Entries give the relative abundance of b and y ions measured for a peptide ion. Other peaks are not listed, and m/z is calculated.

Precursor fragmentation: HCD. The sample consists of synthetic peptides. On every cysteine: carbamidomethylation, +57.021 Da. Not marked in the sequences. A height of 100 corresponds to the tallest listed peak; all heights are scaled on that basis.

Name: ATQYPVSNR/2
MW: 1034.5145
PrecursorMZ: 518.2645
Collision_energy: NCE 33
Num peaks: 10
173.092 8 b2
175.119 25 y1
286.661 9 y5++
289.162 3 y2
301.151 9 b3
376.194 9 y3
475.262 5 y4
572.315 100 y5
735.378 45 y6
863.437 18 y7

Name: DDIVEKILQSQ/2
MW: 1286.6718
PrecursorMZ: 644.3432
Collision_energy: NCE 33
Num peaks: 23
147.076 50 y1
231.061 36 b2
234.108 100 y2
344.145 84 b3
362.167 15 y3
407.221 1 b7++
443.214 19 b4
463.763 1 b8++
472.774 1 y8++
475.251 9 y4
529.316 1 y9++
571.309 1 b10++
572.256 12 b5
588.335 4 y5
700.351 4 b6
716.430 15 y6
813.435 19 b7
845.473 30 y7
926.519 13 b8
944.541 27 y8
1054.578 4 b9
1057.625 1 y9
1141.610 1 b10

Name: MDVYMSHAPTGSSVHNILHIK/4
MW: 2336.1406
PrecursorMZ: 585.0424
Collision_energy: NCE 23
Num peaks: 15
147.113 7 y1
247.075 52 b2
260.197 3 y2
346.143 17 b3
432.673 7 b7++
437.767 5 y7++
468.191 11 b8++
468.265 9 y13+++
537.630 9 y15+++
566.641 14 y16+++
610.321 35 y17+++
664.676 93 y18+++
697.698 92 y19+++
701.894 29 y13++
736.041 100 y20+++

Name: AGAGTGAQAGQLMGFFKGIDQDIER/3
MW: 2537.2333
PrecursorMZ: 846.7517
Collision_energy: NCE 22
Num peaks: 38
129.066 7 b2
175.119 5 y1
200.103 12 b3
257.124 25 b4
358.172 52 b5
415.194 14 b6
417.246 8 y3
486.231 21 b7
537.283 9 y9++
610.817 7 y10++
614.289 26 b8
660.331 25 y5
684.351 4 y11++
685.326 27 b9
712.862 23 y12++
742.348 5 b10
775.358 10 y6
778.382 17 y13++
797.396 3 b17++
834.924 12 y14++
870.406 6 b11
882.448 6 b19++
898.954 8 y15++
927.464 79 y16++
939.962 13 b20++
945.464 13 y8
962.983 74 y17++
983.490 6 b12
1027.012 66 y18++
1061.505 5 b22++
1062.531 40 y19++
1091.042 100 y20++
1114.531 4 b13
1141.565 23 y21++
1170.076 23 y22++
1171.552 5 b14
1205.595 5 y23++
1465.689 3 b16

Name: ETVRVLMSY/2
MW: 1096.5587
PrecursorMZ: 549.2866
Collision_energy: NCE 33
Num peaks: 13
182.081 100 y1
231.098 2 b2
269.113 86 y2
293.171 1 b5++
400.154 5 y3
486.267 14 b4
585.336 16 b5
698.420 51 b6
768.407 8 y6
829.460 74 b7
867.476 15 y7
916.492 31 b8
968.523 3 y8

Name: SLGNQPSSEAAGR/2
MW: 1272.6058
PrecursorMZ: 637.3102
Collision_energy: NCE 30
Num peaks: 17
175.119 1 y1
201.123 10 b2
232.140 5 y2
258.145 2 b3
303.178 3 y3
372.188 7 b4
374.215 6 y4
387.691 4 y8++
451.720 2 y9++
500.246 12 b5
503.257 2 y5
590.289 5 y6
677.321 6 y7
774.374 100 y8
902.433 8 y9
1016.476 1 y10
1073.497 12 y11

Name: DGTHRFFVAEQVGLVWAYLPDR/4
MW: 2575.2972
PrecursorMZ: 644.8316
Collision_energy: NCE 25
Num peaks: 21
175.119 11 y1
367.695 4 y6++
387.199 41 y3
460.735 8 y7++
500.283 27 y4
510.269 4 y8++
580.778 11 b10++
614.981 9 b16+++
644.807 44 b11++
663.346 87 y5
694.341 20 b12++
722.852 100 b13++
734.383 46 y6
773.407 7 y13++
779.394 82 b14++
828.928 66 b15++
920.462 43 y7
921.968 10 b16++
957.487 18 b17++
960.469 6 b8
1387.675 6 b12

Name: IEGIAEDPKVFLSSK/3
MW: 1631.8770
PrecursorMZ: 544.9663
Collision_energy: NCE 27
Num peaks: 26
147.113 2 y1
234.145 2 y2
243.134 24 b2
300.155 7 b3
321.177 2 y3
404.750 1 y7++
413.239 2 b4
434.261 1 y4
453.276 33 y8++
484.277 1 b5
510.790 1 y9++
575.311 3 y10++
581.329 3 y5
610.830 23 y11++
613.319 1 b6
667.372 5 y12++
680.398 4 y6
695.882 100 y13++
728.346 3 b7
760.404 40 y14++
808.493 1 y7
905.545 9 y8
1020.572 2 y9
1149.615 1 y10
1199.631 1 b11
1220.652 2 y11

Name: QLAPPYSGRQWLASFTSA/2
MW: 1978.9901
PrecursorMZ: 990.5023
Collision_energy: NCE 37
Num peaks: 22
177.087 32 y2
242.150 89 b2
278.135 20 y3
313.187 100 b3
410.240 2 b4
425.203 2 y4
512.235 2 y5
696.356 9 y7
737.360 19 y13++
834.412 25 y15++
970.510 4 b9
1098.569 5 b10
1223.617 12 y11
1284.648 4 b11
1310.649 18 y12
1397.732 4 b12
1468.770 2 b13
1473.712 12 y13
1555.802 2 b14
1570.765 38 y14
1667.818 41 y15
1738.855 8 y16